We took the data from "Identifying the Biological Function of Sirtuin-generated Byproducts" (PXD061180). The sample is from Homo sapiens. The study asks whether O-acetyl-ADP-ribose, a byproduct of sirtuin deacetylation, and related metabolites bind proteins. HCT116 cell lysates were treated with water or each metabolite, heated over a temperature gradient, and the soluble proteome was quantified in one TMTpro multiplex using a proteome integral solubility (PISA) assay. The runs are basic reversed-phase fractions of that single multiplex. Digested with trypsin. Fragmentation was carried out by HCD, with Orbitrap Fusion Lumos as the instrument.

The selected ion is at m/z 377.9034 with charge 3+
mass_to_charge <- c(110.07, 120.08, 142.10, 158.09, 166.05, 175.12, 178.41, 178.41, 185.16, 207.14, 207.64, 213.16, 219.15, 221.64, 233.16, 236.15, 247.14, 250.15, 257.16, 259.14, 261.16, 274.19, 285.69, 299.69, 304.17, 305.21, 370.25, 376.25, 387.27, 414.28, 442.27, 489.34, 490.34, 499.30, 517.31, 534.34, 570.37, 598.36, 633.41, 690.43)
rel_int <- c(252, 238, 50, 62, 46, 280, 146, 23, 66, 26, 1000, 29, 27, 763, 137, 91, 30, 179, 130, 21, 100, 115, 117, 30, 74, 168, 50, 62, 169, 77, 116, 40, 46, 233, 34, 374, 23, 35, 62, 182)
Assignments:
175.12: y1 +R
274.19: y2 +V
387.27: y3 +L
534.34: y4 +F
633.41: y5 +V
690.43: y6 +G
442.27: b1 +(tmtpro)-H
221.64: b1^2
499.30: b2 +G
250.15: b2^2
598.36: b3 +V
299.69: b3^2
158.09: y1-NH3
257.16: y2-NH3
370.25: y3-NH3
517.31: y4-NH3
414.28: a1
570.37: a3
185.16: int. LV-CO
213.16: int. LV
219.15: int. VF-CO
233.16: int. FL-CO
247.14: int. VF
261.16: int. FL
304.17: int. GVF
110.07: imm(H)
120.08: imm(F)
305.21: intact tag
Putative IDs:
- (tmtpro)-HGVFLVR: 99%
Calculated monoisotopic mass: 1130.6885 Da
Intensity explained: 71%
Order not shown by the fragments: none